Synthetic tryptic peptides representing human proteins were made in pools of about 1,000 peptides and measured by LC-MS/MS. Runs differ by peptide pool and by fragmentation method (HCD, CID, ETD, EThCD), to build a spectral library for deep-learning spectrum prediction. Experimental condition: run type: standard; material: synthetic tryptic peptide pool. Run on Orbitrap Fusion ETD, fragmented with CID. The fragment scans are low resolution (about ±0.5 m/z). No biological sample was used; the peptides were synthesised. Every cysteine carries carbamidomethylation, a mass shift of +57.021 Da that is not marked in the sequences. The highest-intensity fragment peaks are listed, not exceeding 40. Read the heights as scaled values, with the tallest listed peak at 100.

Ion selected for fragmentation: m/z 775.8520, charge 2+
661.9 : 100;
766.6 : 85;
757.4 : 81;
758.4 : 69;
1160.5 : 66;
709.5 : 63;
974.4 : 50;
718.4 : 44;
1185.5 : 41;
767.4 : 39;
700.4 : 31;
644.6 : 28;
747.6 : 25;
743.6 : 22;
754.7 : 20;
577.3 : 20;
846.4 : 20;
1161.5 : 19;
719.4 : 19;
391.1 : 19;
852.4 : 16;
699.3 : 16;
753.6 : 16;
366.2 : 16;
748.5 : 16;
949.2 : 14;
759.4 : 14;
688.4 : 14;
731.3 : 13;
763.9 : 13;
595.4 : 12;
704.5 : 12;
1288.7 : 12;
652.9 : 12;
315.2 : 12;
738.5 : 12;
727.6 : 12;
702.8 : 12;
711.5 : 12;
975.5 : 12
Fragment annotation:
ion	m/z
b3	366.2
y3	391.1
y4	577.3
y10-H2O++	652.9
y10++	661.9
b6	699.3
b11++ or y11-H2O++	709.5
y11++	718.4
parent-H2O++	766.6
b7	846.4
y6	852.4
b8	974.4
b8 13C	975.5
b9	1160.5
b9 13C	1161.5
y9	1185.5
b10	1288.7
Proposed peptide: DIHGFEFQWKED (prob. 0.99)
PTMs: none | Bonds covered: 8 of 11 | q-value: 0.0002 | Specificity: one end was not made by the enzyme